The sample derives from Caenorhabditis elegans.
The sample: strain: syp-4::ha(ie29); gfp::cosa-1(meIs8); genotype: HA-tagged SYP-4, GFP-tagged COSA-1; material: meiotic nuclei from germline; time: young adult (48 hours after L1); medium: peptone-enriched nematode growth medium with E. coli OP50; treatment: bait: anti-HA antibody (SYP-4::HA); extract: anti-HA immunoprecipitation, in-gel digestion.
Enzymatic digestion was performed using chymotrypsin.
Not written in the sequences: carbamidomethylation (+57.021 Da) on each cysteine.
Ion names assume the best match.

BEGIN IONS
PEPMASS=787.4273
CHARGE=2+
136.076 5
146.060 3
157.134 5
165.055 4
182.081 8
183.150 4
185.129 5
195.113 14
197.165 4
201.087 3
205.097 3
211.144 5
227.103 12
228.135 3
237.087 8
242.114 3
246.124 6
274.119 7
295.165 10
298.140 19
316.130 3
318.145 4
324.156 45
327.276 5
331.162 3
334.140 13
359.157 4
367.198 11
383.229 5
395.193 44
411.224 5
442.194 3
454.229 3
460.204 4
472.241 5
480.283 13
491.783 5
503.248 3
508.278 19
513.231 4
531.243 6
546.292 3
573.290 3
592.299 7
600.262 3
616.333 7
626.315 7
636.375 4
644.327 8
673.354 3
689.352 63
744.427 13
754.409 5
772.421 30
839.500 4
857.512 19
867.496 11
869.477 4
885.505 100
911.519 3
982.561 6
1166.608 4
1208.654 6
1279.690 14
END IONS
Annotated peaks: b9 = 885.505; y6 = 689.352; internal-PPE = 324.156; internal-PPEA = 395.193; b8 = 772.421; internal-PPEAL = 508.278; a9 = 857.512; internal-PEA = 298.140; internal-PP = 195.113; b13 = 1279.690; a8 = 744.427; internal-PE = 227.103; b9-H2O = 867.496; y2 = 295.165; y1 = 182.081; y5 = 592.299; b6 = 616.333; b12 = 1208.654; b10 = 982.561; internal-PEAL = 411.224; internal-IA = 185.129; b10^2+ = 491.783; internal-LP = 211.144; imm Y = 136.076; internal-IA-CO = 157.134; b8-H2O = 754.409; internal-SDGV = 359.157; internal-LP-CO = 183.150; b7 = 673.354; internal-EA = 201.087
Top hit: KIATSDGVLPPEALY
Assignment confidence: 99%
Source protein: Probable pyruvate dehydrogenase E1 component subunit alpha, mitochondrial (pdha-1, P52899) | Precursor neutral mass: 1572.840 Da